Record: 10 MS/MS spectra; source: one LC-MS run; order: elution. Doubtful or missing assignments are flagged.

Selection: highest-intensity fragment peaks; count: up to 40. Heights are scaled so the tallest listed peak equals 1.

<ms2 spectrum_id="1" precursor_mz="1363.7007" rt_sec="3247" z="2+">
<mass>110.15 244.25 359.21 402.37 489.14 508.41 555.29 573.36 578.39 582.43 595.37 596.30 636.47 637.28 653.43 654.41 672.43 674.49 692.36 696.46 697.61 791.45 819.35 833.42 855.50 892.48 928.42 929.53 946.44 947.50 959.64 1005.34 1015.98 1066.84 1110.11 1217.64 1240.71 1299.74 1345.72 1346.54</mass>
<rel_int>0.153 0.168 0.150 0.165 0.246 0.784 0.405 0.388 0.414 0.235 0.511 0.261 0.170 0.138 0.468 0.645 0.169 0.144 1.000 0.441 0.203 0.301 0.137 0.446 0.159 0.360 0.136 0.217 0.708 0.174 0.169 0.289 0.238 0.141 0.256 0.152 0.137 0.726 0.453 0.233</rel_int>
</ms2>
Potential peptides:
- SRAPVAAPSQSVATGAVNDIHTSPYTK as its M+1 isotope: 75%
- SRAPVAAPSQSVATGAVN[+0.9840]DIHTSPYTK: 10%
- something else: 15%
Ion assignments, taking the likeliest candidate: 508.41 y4 | 595.37 y5 | 696.46 y6 | 833.42 y7 | 946.44 y8 | 1345.72 y12 | 244.25 b2 | 582.43 b6 | 653.43 b7 | 929.53 y8-NH3 | 636.47 b7-NH3 | 110.15 imm. H | 596.30 y5 iso1 | 697.61 y6 iso1 | 1346.54 y12 iso1

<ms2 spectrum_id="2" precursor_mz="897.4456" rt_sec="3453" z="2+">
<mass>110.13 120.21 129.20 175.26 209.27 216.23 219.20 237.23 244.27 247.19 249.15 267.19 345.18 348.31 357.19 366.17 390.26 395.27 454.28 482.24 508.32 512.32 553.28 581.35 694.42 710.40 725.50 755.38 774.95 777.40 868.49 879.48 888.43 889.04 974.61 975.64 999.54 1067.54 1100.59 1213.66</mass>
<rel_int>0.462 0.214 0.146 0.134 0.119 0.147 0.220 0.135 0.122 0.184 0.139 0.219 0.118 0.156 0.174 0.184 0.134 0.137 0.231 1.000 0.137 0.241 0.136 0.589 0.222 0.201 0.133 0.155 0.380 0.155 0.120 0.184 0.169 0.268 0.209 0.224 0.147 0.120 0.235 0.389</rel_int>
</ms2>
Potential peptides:
- [+57.0215]-SAEHVLTMLNEHEVK: 70%
- something else: 30%
Ion assignments: 512.32 y4 | 755.38 y6 | 868.49 y7 | 999.54 y8 | 1100.59 y9 | 1213.66 y10 | 725.50 y12 2+ | 216.23 b2 | 345.18 b3 | 482.24 b4 | 581.35 b5 | 694.42 b6 | 710.40 b12 2+ | 774.95 b13 2+ | 129.20 y1-H2O | 357.19 y3-H2O | 777.40 b7-H2O | 454.28 a4 | 553.28 a5 | 888.43 p-H2O 2+ | 110.13 imm. H

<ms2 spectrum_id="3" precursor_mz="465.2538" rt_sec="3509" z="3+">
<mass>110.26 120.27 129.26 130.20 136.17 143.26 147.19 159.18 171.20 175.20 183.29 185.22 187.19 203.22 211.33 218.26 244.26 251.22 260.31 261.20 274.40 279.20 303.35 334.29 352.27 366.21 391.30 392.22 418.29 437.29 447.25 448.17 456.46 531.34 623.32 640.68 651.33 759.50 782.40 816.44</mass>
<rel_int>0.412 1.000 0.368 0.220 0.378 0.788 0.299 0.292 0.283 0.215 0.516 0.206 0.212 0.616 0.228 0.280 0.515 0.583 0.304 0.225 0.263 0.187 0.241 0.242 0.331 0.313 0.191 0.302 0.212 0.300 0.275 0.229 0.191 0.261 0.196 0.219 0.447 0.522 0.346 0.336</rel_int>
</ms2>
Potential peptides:
- [+26.0157]-ALAEHGIVFGEPK: 70%
- something else: 30%
Ion assignments: 147.19 y1 | 244.26 y2 | 187.19 y3 2+ | 211.33 b2 | 303.35 b6 2+ | 183.29 a2 | 110.26 imm. H | 120.27 imm. F

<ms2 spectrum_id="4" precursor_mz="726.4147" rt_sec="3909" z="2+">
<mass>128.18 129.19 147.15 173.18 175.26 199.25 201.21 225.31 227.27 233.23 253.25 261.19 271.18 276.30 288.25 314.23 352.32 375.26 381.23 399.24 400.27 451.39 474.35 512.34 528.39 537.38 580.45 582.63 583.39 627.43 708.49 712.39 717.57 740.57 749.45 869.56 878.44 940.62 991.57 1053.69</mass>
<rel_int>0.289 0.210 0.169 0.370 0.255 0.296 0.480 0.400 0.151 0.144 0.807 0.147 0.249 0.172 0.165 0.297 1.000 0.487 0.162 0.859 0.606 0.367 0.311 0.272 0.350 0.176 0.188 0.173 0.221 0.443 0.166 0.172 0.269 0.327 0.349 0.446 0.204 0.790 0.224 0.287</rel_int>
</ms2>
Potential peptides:
- [+42.0106]-LDQLAEIVKPQR: 85%
- something else: 15%
Ion assignments: 175.26 y1 | 528.39 y4 | 627.43 y5 | 740.57 y6 | 869.56 y7 | 940.62 y8 | 1053.69 y9 | 271.18 b2 | 399.24 b3 | 512.34 b4 | 583.39 b5 | 712.39 b6 | 582.63 y10-H2O 2+ | 253.25 b2-H2O | 381.23 b3-H2O | 128.18 a1 | 717.57 p-H2O 2+

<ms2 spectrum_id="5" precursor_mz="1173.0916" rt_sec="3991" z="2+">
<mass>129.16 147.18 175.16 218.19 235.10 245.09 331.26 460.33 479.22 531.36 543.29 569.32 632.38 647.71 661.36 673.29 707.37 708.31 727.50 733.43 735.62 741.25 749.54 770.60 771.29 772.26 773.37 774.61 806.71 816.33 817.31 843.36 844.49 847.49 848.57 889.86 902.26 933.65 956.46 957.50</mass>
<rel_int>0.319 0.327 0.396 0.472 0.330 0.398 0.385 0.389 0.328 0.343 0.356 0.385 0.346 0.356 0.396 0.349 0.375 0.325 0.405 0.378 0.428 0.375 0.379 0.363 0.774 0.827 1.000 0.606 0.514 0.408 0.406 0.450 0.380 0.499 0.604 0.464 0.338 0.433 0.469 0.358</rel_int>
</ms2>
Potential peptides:
- FSDEIGGHLM[+15.9949]SGHIITTAEIAK as its M+2 isotope: 99%
Ion assignments: 147.18 y1 | 218.19 y2 | 331.26 y3 | 460.33 y4 | 531.36 y5 | 632.38 y6 | 733.43 y7 | 235.10 b2 | 479.22 b4 | 843.36 b8 | 956.46 b9 | 129.16 y1-H2O | 957.50 b9 iso1

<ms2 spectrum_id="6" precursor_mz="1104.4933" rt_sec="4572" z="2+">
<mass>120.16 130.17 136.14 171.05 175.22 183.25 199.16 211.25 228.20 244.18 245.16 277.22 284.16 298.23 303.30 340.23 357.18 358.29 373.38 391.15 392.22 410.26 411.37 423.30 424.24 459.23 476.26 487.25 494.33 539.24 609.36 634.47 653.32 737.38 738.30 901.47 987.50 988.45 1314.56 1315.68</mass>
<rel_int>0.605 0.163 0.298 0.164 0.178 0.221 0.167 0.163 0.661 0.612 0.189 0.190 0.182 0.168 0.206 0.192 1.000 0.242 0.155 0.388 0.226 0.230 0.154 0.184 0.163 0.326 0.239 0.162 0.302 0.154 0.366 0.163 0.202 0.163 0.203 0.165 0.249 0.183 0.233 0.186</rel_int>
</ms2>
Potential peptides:
- INEFFDQPTQSYQ[+0.9840]DAFEK: 85%
- INEFFDQPTQ[+0.9840]SYQDAFEK: 10%
Ion assignments, taking the likeliest candidate: 423.30 y3 | 494.33 y4 | 609.36 y5 | 738.30 y6 | 901.47 y7 | 988.45 y8 | 1314.56 y11 | 228.20 b2 | 357.18 b3 | 130.17 y1-NH3 | 211.25 b2-NH3 | 340.23 b3-NH3 | 487.25 b4-NH3 | 634.47 b5-NH3 | 476.26 a4 or y4-H2O | 120.16 imm. F | 136.14 imm. Y | 358.29 b3 iso1 | 1315.68 y11 iso1

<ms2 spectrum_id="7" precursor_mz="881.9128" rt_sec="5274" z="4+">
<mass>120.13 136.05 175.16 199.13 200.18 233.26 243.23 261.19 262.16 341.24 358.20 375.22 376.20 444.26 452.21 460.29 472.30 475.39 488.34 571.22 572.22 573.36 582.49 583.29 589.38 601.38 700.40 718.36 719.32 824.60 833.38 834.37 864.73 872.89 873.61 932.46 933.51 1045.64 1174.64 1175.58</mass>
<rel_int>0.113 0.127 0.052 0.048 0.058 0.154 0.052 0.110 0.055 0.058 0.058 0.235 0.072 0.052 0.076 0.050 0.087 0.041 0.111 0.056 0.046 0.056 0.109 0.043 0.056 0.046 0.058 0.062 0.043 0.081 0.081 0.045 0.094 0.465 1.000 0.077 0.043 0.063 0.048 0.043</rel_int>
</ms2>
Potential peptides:
- LFNLLENNQSQSN[+0.9840]GGYPPYNVELVDENHYR: 50%
- LFNLLENN[+0.9840]QSQSNGGYPPYNVELVDENHYR: 10%
- LFNLLEN[+0.9840]NQSQSNGGYPPYNVELVDENHYR: 10%
- LFNLLENNQ[+0.9840]SQSNGGYPPYNVELVDENHYR: 5%
- something else: 25%
Ion assignments, taking the likeliest candidate: 175.16 y1 | 475.39 y3 | 589.38 y4 | 718.36 y5 | 833.38 y6 | 932.46 y7 | 1045.64 y8 | 1174.64 y9 | 824.60 y13 2+ | 872.89 y14 2+ | 261.19 b2 | 375.22 b3 | 488.34 b4 | 601.38 b5 | 571.22 y4-H2O | 700.40 y5-H2O | 243.23 b2-H2O | 358.20 b3-NH3 | 233.26 a2 | 460.29 a4 | 573.36 a5 | 120.13 imm. F | 136.05 imm. Y | 376.20 b3 iso1 | 834.37 y6 iso1 | 933.51 y7 iso1 | 1175.58 y9 iso1

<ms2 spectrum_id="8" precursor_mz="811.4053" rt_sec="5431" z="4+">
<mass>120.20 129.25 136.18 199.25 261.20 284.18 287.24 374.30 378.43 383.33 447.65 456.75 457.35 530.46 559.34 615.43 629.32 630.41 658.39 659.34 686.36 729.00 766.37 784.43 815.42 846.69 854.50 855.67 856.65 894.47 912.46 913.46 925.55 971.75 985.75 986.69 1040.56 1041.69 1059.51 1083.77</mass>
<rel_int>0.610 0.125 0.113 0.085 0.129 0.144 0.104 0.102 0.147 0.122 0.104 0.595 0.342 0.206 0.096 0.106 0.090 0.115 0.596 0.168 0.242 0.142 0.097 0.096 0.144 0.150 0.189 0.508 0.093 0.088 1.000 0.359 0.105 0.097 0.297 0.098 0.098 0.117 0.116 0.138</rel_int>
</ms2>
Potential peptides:
- [+26.0157]-DRFNVPVADADLEKLPYITFPEGSEEHK: 80%
- something else: 20%
Ion assignments: 284.18 y2 | 629.32 y5 | 686.36 y6 | 815.42 y7 | 912.46 y8 | 456.75 y8 2+ | 1059.51 y9 | 530.46 y9 2+ | 559.34 b4 | 658.39 b5 | 378.43 b6 2+ | 854.50 b7 | 925.55 b8 | 1040.56 b9 | 855.67 b15 2+ | 985.75 b17 2+ | 894.47 y8-H2O | 846.69 b15-H2O 2+ | 1083.77 b19-H2O 2+ | 630.41 a5 | 120.20 imm. F | 136.18 imm. Y | 659.34 b5 iso1 | 913.46 y8 iso1

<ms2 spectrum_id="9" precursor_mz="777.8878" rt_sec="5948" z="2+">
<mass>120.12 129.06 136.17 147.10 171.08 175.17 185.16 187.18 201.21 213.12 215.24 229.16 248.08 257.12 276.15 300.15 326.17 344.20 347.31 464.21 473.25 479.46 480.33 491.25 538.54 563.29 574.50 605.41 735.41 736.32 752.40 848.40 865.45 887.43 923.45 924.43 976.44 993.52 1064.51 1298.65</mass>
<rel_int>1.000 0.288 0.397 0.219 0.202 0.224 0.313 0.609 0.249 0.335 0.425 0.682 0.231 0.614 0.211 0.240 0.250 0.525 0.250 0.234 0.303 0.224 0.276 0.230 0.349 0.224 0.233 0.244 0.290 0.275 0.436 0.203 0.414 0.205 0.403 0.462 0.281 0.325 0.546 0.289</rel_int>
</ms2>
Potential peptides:
- [+26.0157]-TESFAQLFEESLK: 80%
- something else: 20%
Ion assignments: 147.10 y1 | 347.31 y3 | 605.41 y5 | 752.40 y6 | 865.45 y7 | 993.52 y8 | 1064.51 y9 | 1298.65 y11 | 257.12 b2 | 344.20 b3 | 491.25 b4 | 129.06 y1-H2O | 735.41 y6-NH3 | 848.40 y7-NH3 | 976.44 y8-NH3 | 326.17 b3-H2O | 473.25 b4-H2O | 229.16 a2 | 120.12 imm. F

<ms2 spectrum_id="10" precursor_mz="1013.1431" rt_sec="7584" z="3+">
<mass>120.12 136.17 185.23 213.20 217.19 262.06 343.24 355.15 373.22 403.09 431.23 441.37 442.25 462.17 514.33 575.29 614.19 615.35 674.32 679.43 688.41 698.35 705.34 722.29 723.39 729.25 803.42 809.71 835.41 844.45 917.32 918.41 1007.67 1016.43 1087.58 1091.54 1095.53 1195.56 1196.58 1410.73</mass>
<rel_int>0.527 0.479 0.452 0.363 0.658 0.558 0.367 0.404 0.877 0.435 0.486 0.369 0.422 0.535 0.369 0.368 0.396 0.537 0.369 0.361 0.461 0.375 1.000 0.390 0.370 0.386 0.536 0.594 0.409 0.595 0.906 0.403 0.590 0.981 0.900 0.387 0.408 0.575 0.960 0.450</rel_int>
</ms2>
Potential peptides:
- LSSDPMNVIDWVNM[+15.9949]FALAVNEENAAGGR as its M+1 isotope: 85%
- something else: 15%
Ion assignments: 431.23 y5 | 674.32 y7 | 803.42 y8 | 917.32 y9 | 1016.43 y10 | 1087.58 y11 | 403.09 b4 | 844.45 b8 | 809.71 b14 2+ | 120.12 imm. F | 918.41 y9 iso1

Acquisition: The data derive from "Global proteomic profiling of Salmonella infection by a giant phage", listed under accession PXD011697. Sampled organism(s): Salmonella phage SPN3US. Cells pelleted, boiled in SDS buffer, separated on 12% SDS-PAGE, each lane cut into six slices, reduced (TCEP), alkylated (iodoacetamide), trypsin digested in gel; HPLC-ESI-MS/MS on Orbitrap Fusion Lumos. Sample conditions: material: cells; medium: M9CA medium with glucose. Protease: trypsin. Acquisition instrument: Orbitrap Fusion Lumos. Low-resolution MS/MS; allow 0.5 m/z on fragment masses.